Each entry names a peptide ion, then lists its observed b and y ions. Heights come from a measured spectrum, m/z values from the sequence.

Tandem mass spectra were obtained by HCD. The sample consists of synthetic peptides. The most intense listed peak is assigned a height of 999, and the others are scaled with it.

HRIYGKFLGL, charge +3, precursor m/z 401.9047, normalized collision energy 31
132.102  998 [y1]
147.587  186 [b2^2]
189.123  779 [y2]
285.661  101 [b4^2]
294.167  414 [b2]
378.219  999 [b6^2]
407.251  115 [b3]
451.753  719 [b7^2]
508.295  107 [b8^2]
536.806  128 [b9^2]
570.315  212 [b4]
627.336  439 [b5]
755.431  548 [b6]

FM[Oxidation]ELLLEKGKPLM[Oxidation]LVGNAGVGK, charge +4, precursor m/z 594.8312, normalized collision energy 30
147.113  167 [y1]
204.134  335 [y2]
295.111  274 [b2]
303.203  48 [y3]
351.201  45 [y8^2]
360.224  86 [y4]
424.154  97 [b3]
431.261  80 [y5]
495.625  61 [y15^3]
521.616  69 [b13^3]
537.238  153 [b4]
538.640  82 [y16^3]
545.304  126 [y6]
559.310  186 [b14^3]
586.329  238 [y12^2]
592.333  66 [b15^3]
602.326  928 [y7]
603.334  259 [b10^2]
614.029  122 [y18^3]
650.322  185 [b5]
651.724  134 [y19^3]
678.887  244 [y14^2]
694.738  999 [y20^3]
701.394  416 [y8]
742.935  262 [y15^2]
743.750  583 [y21^3]
744.071  723 [b21^3]
763.406  115 [b6]
807.456  235 [y16^2]
814.478  240 [y9]
838.462  54 [b14^2]
863.998  152 [y17^2]
920.540  183 [y18^2]

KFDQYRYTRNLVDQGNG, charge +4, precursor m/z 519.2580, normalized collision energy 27
190.082  24 [y2]
391.198  14 [b3]
458.230  16 [b10^3]
495.925  71 [b11^3]
519.256  999 [b4]
519.259  999 [y13^3]
528.948  152 [b12^3]
561.945  73 [y14^3]
567.290  462 [b13^3]
609.976  286 [b14^3]
628.983  294 [b15^3]
629.820  21 [b9^2]
666.998  51 [b16^3]
686.841  100 [b10^2]
743.383  23 [b11^2]
842.414  13 [y14^2]
850.431  59 [b13^2]

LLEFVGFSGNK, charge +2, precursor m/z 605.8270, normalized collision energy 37
147.113  164 [y1]
227.175  825 [b2]
261.156  237 [y2]
318.177  335 [y3]
356.218  234 [b3]
405.209  627 [y4]
503.286  29 [b4]
552.278  219 [y5]
609.299  999 [y6]
708.367  437 [y7]
855.436  352 [y8]
950.498  35 [b9]
984.479  344 [y9]
1097.563  49 [y10]

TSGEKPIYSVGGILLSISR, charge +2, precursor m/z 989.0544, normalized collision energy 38
175.119  89 [y1]
189.087  135 [b2]
246.108  128 [b3]
262.151  32 [y2]
375.151  205 [b4]
375.235  10 [y3]
462.267  75 [y4]
503.246  49 [b5]
560.288  12 [b11^2]
575.351  45 [y5]
600.299  49 [b6]
688.435  70 [y6]
713.383  40 [b7]
737.935  7 [y14^2]
801.983  43 [y15^2]
858.541  62 [y8]
876.446  22 [b8]
915.562  289 [y9]
1014.631  164 [y10]
1101.663  358 [y11]
1264.726  354 [y12]
1377.810  101 [y13]
1474.863  999 [y14]
1602.958  21 [y15]

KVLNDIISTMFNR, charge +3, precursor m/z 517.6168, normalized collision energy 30
175.119  165 [y1]
228.171  22 [b2]
284.139  21 [y4^2]
285.666  69 [b5^2]
289.162  66 [y2]
334.663  35 [y5^2]
341.255  24 [b3]
342.208  51 [b6^2]
378.179  24 [y6^2]
398.750  21 [b7^2]
434.721  154 [y7^2]
436.230  513 [y3]
442.266  55 [b8^2]
455.298  21 [b4]
491.263  90 [y8^2]
567.271  400 [y4]
570.325  784 [b5]
668.318  314 [y5]
683.409  972 [b6]
755.350  999 [y6]
796.493  165 [b7]
868.435  245 [y7]
883.525  43 [b8]
984.572  47 [b9]

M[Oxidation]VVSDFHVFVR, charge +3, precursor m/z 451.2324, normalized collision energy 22
175.119  23 [y1]
247.111  161 [b2]
274.187  8 [y2]
329.195  57 [y5^2]
346.180  70 [b3]
402.729  375 [y6^2]
416.687  29 [b7^2]
421.256  91 [y3]
460.243  84 [y7^2]
466.221  9 [b8^2]
503.759  435 [y8^2]
520.324  113 [y4]
548.238  36 [b5]
553.293  999 [y9^2]
602.827  123 [y10^2]
657.383  27 [y5]
804.452  12 [y6]
919.478  11 [y7]
1006.510  12 [y8]

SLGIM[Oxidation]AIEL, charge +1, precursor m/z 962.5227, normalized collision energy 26
201.123  12 [b2]
258.145  72 [b3]
371.229  120 [b4]
374.229  31 [y3]
518.264  331 [b5]
589.301  999 [b6]
592.301  254 [y5]
702.385  836 [b7]
705.385  31 [y6]
762.407  45 [y7]
831.428  449 [b8]

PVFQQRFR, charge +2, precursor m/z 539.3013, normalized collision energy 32
175.119  897 [y1]
197.128  999 [b2]
322.187  189 [y2]
344.197  96 [b3]
441.241  549 [y6^2]
472.255  65 [b4]
490.775  200 [y7^2]
606.347  104 [y4]
734.406  63 [y5]
756.415  249 [b6]
881.474  400 [y6]
903.484  212 [b7]
980.542  67 [y7]

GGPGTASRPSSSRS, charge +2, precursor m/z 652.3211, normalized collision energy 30
212.103  67 [b3]
269.124  75 [b4]
370.172  154 [b5]
441.209  104 [b6]
595.300  119 [y12^2]
599.800  999 [b13^2]
620.300  821 [y6]
684.342  425 [b8]

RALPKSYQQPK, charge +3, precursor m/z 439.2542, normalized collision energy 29
147.113  30 [y1]
219.645  5 [b4^2]
228.146  51 [b2]
244.166  215 [y2]
250.645  4 [y4^2]
283.692  71 [b5^2]
327.208  111 [b6^2]
332.177  20 [y5^2]
341.230  999 [b3]
372.224  49 [y3]
375.693  33 [y6^2]
408.740  31 [b7^2]
438.282  54 [b4]
472.769  28 [b8^2]
488.267  49 [y8^2]
500.283  149 [y4]
536.799  52 [b9^2]
544.809  6 [y9^2]
566.377  223 [b5]
580.327  5 [y10^2]
585.325  15 [b10^2]
653.409  22 [b6]
663.346  202 [y5]
750.378  545 [y6]
816.473  5 [b7]
878.473  45 [y7]
944.531  9 [b8]
975.526  13 [y8]

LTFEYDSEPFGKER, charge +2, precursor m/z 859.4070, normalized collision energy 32
175.119  214 [y1]
215.139  200 [b2]
304.162  71 [y2]
362.207  30 [b3]
432.257  29 [y3]
475.241  31 [y8^2]
489.278  86 [y4]
491.250  107 [b4]
532.754  28 [y9^2]
614.286  187 [y10^2]
636.346  50 [y5]
678.807  89 [y11^2]
733.399  999 [y6]
752.341  223 [y12^2]
769.340  21 [b6]
802.865  86 [y13^2]
862.442  169 [y7]
949.474  526 [y8]
1064.501  549 [y9]
1227.564  629 [y10]
1356.607  308 [y11]
1503.675  178 [y12]